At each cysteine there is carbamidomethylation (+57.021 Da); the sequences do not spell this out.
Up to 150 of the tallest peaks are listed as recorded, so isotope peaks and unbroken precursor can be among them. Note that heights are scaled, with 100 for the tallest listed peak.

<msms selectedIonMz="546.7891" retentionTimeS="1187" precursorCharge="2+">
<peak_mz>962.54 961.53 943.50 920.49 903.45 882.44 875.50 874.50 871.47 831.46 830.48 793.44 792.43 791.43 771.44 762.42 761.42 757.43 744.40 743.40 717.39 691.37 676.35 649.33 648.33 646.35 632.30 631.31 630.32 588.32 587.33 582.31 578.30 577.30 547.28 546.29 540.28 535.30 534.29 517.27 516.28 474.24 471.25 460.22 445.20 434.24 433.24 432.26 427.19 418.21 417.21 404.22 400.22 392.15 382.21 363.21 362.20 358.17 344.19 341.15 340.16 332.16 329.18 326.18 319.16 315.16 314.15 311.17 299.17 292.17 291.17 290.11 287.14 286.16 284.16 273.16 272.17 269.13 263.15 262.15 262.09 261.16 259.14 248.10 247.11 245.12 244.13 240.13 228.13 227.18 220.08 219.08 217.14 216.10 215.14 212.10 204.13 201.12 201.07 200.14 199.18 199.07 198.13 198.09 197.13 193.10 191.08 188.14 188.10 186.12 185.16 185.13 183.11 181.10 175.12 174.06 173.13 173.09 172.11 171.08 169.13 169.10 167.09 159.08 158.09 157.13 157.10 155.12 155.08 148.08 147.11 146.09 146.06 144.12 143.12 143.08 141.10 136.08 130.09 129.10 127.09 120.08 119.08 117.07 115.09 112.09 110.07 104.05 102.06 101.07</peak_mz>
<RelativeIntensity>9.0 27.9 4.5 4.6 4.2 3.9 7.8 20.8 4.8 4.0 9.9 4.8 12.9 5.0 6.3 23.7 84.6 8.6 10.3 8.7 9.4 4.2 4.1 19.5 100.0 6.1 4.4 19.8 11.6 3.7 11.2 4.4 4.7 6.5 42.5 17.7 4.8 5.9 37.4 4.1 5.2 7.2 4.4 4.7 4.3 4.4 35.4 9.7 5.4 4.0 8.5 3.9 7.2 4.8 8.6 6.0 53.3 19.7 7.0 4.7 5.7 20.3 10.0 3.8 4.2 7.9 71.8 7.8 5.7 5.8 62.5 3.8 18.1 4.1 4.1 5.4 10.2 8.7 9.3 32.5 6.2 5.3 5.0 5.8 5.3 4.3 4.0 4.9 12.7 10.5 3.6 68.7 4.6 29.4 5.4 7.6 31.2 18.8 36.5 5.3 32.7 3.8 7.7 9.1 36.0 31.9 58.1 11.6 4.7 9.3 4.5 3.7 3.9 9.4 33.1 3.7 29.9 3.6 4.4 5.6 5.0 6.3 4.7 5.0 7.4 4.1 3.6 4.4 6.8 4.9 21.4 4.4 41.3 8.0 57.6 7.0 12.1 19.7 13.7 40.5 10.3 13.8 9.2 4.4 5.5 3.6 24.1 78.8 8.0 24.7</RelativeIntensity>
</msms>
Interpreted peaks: 147.11 = y1; 204.13 = y2; 291.17 = y3; 362.20 = y4; 433.24 = y5; 534.29 = y6; 648.33 = y7; 761.42 = y8; 874.50 = y9; 961.53 = y10; 219.08 = b2; 332.16 = b3; 129.10 = y1-H2O; 130.09 = y1-NH3; 186.12 = y2-H2O; 273.16 = y3-H2O; 344.19 = y4-H2O; 516.28 = y6-H2O; 517.27 = y6-NH3; 630.32 = y7-H2O; 631.31 = y7-NH3; 743.40 = y8-H2O; 201.07 = b2-H2O; 314.15 = b3-H2O; 191.08 = a2; 115.09 = internal-AA-CO; 143.08 = internal-AA; 155.08 = internal-TA-H2O; 159.08 = internal-AS; 173.09 = internal-TA; 173.13 = internal-SI-CO; 183.11 = internal-SI-H2O; 188.10 = internal-NT-CO; 198.09 = internal-NT-H2O; 199.18 = internal-II-CO; 200.14 = internal-IN-CO; 201.12 = internal-SI; 216.10 = internal-NT; 227.18 = internal-II; 228.13 = internal-IN; 244.13 = internal-TAA; 269.13 = internal-NTA-H2O; 287.14 = internal-NTA; 311.17 = internal-INT-H2O; 329.18 = internal-INT; 358.17 = internal-NTAA; 104.05 = Imm-M; 220.08 = b2 iso1; 292.17 = y3 iso1; 315.16 = b3-H2O iso1; 363.21 = y4 iso1; 434.24 = y5 iso1; 535.30 = y6 iso1; 649.33 = y7 iso1; 762.42 = y8 iso1; 875.50 = y9 iso1; 962.54 = y10 iso1
Putative IDs:
* MSIINTAASGK [0.65]
* MSILNTAASGK [0.30]
I/L variants: identical fragment masses.
Precursor neutral mass: 1091.564 Da

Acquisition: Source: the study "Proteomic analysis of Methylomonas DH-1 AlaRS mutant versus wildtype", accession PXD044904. Organism: Methylomonas sp. The study asks why a single-point mutation (L219M) in alanyl-tRNA synthetase raises lactate tolerance in the methanotroph Methylomonas sp. DH-1. Whole-cell proteomes of strains carrying wild-type AlaRS or AlaRS L219M were compared under normal growth and lactate stress. Cell lysate proteins (100 µg) in TEAB reduced with DTT, alkylated with IAA, trypsin-digested, desalted on Oasis HLB; nanoLC on PepMap C18 50 cm, 130 min gradient; Q Exactive Plus positive mode, data-dependent top 12. Experimental condition: strain: DH-1; material: cells; medium: nitrate mineral salts medium with 20% methane. The protease used was trypsin. Measured on Q Exactive Plus (HCD).